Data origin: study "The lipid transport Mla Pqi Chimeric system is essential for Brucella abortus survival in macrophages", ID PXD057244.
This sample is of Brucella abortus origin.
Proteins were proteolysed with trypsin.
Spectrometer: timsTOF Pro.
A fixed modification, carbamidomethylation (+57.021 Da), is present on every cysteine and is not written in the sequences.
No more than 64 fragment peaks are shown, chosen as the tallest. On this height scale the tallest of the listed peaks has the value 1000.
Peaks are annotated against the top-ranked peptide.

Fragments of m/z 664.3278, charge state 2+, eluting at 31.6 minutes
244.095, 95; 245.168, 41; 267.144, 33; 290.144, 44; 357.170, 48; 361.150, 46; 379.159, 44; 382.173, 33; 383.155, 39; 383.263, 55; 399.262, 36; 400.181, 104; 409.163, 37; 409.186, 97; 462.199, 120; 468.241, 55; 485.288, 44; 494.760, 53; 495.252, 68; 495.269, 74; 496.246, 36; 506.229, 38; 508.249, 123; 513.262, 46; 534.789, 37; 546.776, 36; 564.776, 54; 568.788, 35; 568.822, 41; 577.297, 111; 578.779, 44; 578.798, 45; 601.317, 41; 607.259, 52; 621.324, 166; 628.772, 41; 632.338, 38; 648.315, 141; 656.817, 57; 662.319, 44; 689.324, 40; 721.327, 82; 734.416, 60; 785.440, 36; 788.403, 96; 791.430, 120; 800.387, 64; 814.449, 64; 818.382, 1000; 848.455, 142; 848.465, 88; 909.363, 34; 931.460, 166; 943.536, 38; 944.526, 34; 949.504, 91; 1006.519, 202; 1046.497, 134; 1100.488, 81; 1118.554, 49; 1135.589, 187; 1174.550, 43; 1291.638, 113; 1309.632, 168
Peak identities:
361.150  b4-H2O
379.159  b4
383.263  internal GLIV
462.199  b5-H2O
494.760  y10-H2O^2
495.252  y10-NH3^2
508.249  y4
568.788  y11-NH3^2
577.297  y11^2
621.324  y5
689.324  b8-H2O
734.416  y6
791.430  y7
848.455  y8
949.504  y9
1006.519  y10
1135.589  y11-H2O
Interpretation: SSFGTGGLIVM(+15.99)DK
How sure: fairly confident, 90%
Other contenders: -
Chemical formula: C57H94N14O20S
Share of listed intensity explained: 30%
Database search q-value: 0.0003
From protein: NADH-quinone oxidoreductase subunit F (nuoF, Q57DU6)
Organism: Brucella abortus
Neutral mass: 1326.641 Da
Order not fixed by the main ion series: V10-K13